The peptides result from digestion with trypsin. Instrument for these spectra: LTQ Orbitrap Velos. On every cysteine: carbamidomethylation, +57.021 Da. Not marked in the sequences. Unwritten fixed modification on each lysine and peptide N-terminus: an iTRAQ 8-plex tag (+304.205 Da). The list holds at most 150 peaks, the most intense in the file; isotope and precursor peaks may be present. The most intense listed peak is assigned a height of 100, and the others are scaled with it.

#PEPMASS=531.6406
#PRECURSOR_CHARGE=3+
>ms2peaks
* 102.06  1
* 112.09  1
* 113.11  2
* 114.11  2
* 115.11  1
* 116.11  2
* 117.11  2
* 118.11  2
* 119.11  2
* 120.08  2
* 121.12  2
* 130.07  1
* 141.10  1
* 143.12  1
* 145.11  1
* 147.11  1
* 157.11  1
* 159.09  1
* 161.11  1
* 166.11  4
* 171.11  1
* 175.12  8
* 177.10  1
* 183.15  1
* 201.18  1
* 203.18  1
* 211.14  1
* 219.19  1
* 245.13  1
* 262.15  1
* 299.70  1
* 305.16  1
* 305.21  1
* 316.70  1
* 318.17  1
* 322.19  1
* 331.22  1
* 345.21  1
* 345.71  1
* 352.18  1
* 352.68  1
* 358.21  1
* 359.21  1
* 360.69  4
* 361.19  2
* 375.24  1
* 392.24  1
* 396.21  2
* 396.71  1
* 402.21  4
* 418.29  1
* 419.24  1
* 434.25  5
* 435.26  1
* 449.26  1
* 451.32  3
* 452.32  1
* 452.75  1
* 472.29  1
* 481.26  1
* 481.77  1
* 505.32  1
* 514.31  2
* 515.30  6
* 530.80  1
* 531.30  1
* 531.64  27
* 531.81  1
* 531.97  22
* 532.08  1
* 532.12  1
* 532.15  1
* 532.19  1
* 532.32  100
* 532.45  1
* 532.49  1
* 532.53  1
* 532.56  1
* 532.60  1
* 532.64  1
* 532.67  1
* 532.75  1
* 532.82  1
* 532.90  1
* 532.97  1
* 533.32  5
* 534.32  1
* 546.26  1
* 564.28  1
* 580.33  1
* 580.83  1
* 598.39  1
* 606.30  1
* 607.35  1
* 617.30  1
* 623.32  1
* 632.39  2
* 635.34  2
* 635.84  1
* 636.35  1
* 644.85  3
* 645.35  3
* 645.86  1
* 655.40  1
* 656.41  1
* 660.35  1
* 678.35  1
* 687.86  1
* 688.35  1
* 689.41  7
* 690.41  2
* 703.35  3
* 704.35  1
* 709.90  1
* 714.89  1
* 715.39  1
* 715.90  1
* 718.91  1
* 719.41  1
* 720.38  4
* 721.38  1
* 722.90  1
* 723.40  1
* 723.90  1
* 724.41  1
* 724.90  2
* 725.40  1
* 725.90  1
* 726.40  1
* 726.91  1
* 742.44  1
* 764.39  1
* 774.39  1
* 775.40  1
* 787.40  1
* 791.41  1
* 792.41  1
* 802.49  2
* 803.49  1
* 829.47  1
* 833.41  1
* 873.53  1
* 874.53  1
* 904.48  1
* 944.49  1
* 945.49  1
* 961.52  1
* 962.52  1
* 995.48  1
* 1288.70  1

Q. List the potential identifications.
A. EVVGLAPYERR - 0.99

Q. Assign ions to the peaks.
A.
531.64,precursor 3+
531.97,precursor 3+ 13C
175.12,y1
689.41,b4
533.32,b2
434.25,b1
720.38,y5
360.69,y5 2+
166.11,y2 2+
703.35,y5-NH3
118.11,reporter ion
121.12,reporter ion
802.49,b5
117.11,reporter ion
119.11,reporter ion
113.11,reporter ion
690.41,b4 13C
396.21,y6 2+
116.11,reporter ion
361.19,y5 2+ 13C
632.39,b3
114.11,reporter ion
115.11,reporter ion
721.38,y5 13C
534.32,b2 13C
352.18,y5-NH3 2+
580.33,y10 2+
944.49,y8-NH3
774.39,y6-NH3
961.52,y8
873.53,b6
704.35,y5-NH3 13C
791.41,y6
112.09,R-NH3 immonium
481.26,y8 2+
331.22,y2
580.83,y10 2+ 13C
803.49,b5 13C
102.06,E immonium
305.21,whole tag
775.40,y6-NH3 13C
396.71,y6 2+ 13C
505.32,a2
874.53,b6 13C
546.26,internal-PYER
157.11,y1-H2O
435.26,b1 13C
481.77,y8 2+ 13C
792.41,y6 13C
452.75,y7 2+
606.30,y4-NH3
709.90,b10 2+
171.11,internal-GL
945.49,y8-NH3 13C
352.68,y5-NH3 2+ 13C
623.32,y4
143.12,internal-GL-CO

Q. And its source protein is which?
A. 60S ribosomal protein L36 (PHATRDRAFT_18859, B7FTL3), residues 45 to 55.

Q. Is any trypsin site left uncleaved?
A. 1, namely after R10.

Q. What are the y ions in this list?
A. y1, y2, y4, y5, y6, y7, y8 and y10.

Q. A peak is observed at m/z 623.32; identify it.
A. It is y4 at m/z 623.32: the last 4 residues (YERR), charge 1+.